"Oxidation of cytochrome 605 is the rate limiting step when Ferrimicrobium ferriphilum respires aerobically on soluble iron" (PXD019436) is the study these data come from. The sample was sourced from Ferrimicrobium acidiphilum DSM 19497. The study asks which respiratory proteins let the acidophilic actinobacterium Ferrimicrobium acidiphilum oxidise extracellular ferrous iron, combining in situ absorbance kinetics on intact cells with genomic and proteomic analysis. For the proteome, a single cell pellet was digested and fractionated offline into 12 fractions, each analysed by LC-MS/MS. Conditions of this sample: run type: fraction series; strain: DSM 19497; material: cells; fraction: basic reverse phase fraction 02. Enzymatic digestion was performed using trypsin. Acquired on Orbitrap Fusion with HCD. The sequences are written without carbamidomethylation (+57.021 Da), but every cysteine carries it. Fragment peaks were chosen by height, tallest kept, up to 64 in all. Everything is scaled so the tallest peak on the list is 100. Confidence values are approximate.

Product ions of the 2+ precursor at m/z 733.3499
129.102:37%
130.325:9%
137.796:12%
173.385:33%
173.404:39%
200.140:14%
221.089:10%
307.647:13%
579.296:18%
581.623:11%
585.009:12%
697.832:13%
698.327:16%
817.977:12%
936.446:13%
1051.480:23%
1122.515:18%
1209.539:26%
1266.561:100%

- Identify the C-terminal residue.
  Residue: arginine (R).

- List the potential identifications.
  * AKGSADDELAAFDR | confident, 99%

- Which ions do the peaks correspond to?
  1266.561 y12, 1209.539 y11, 1051.480 y9, 1122.515 y10, 579.296 y5, 698.327 y13^2+ isotope, 200.140 b2, 936.446 y8, 697.832 y13^2+

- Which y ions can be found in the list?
  y5, y8, y9, y10, y11, y12 and y13.

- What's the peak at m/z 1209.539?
  m/z 1209.539, ion y11, the last 11 residues (SADDELAAFDR), charge 1+.

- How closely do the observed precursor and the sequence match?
  Calculated m/z: 733.3495; error: +0.5 ppm.